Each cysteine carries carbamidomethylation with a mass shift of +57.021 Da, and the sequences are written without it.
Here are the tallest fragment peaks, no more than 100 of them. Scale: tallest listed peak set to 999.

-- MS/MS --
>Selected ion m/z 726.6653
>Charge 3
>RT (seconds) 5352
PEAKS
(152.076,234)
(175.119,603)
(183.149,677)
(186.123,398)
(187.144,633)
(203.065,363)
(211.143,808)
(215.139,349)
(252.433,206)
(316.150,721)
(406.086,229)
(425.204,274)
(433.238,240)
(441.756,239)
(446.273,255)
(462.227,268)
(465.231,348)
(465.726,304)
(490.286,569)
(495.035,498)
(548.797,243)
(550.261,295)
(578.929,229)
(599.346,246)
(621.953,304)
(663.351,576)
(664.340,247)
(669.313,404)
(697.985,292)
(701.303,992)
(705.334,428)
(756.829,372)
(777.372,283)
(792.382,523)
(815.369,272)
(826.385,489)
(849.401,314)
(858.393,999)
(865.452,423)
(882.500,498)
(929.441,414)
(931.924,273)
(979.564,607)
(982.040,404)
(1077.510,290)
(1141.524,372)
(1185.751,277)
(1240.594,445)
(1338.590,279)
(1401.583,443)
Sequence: SDIFGKEPDEMHELIM[Oxidation]DR (99%)
PTMs: oxidation on M16
Formula: C92H144N24O33S2
Bonds covered: 9 of 17
Protein match: Protein translocase subunit SecA (secA, A0ABM5M1H7)
Order not shown by the fragments: S1-D2, G5-E7, P8-M11, I15-D17
Fragment matches: 858.393: y14^2; 701.303: y11^2; 316.150: b3; 175.119: y1; 663.351: y5; 792.382: y6; 826.385: y14-CH4SO^2; 705.334: parent-CH4SO^3; 865.452: y7-CH4SO; 929.441: y7; 669.313: y11-CH4SO^2; 756.829: y12-H2O^2; 203.065: b2; 465.231: y7^2; 849.401: y14-H2O^2; 550.261: y4; 777.372: b7; 931.924: y15^2; 446.273: int(IFGK); 599.346: y5-CH4SO

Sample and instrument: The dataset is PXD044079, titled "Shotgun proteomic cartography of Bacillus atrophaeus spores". Species sampled: Bacillus atrophaeus ATCC 9372. Sample details: strain: ATCC 9372; material: spores; extract: SDS-PAGE single band, trypsin digest. Protease used: trypsin. Data were collected on Q Exactive HF.